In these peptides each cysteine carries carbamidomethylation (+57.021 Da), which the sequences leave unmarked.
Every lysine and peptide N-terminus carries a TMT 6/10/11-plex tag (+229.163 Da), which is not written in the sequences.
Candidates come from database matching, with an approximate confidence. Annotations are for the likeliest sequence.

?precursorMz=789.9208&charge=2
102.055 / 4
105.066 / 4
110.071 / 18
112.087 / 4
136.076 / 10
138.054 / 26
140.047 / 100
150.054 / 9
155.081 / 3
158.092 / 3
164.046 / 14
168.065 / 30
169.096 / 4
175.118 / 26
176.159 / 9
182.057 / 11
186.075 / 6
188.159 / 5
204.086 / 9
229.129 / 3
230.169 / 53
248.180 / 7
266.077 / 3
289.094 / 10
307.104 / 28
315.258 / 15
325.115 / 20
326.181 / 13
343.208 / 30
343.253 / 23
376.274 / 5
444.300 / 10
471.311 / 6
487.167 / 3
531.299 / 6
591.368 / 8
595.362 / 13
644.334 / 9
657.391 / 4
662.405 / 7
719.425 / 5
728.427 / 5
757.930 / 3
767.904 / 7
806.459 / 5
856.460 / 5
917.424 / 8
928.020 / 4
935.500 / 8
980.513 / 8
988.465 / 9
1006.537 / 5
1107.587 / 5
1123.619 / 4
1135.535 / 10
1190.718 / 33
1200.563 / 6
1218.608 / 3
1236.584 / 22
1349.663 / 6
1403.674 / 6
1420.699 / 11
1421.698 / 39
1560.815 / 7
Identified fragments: 230.17: tag ion | 343.21: y3 | 175.12: y1 | 343.25: b1 | 1236.58: y12 | 315.26: a1 | 326.18: y3-NH3 | 444.30: b2 | 1135.54: y11 | 988.47: y10 | 644.33: y6 | 591.37: b3 | 935.50: b7 | 917.42: y9 | 662.41: b4 | 1006.54: b8 | 1107.59: b9 | 719.43: b5 | 806.46: b6 | 102.06: immonium E | 112.09: immonium R-NH3 | 158.09: y1-NH3 | 1218.61: b10-H2O | 229.13: y2-NH3
Matches:
#1 LTFAGSEATEPAR | very high
Monoisotopic mass: 1577.8252 Da | Mass error: +1.2 ppm | Intensity explained: 36% | Bonds covered: 11 of 12 | Precursor neutral mass: 1577.827 Da | Residues the ladder does not order: P11-A12

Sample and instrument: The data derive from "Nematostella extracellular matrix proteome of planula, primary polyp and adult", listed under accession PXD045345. The sample comes from Nematostella vectensis. The sample: material: decellularized mesoglea (extracellular matrix). The protein sample was treated with trypsin for digestion. The peptides were measured on Q Exactive.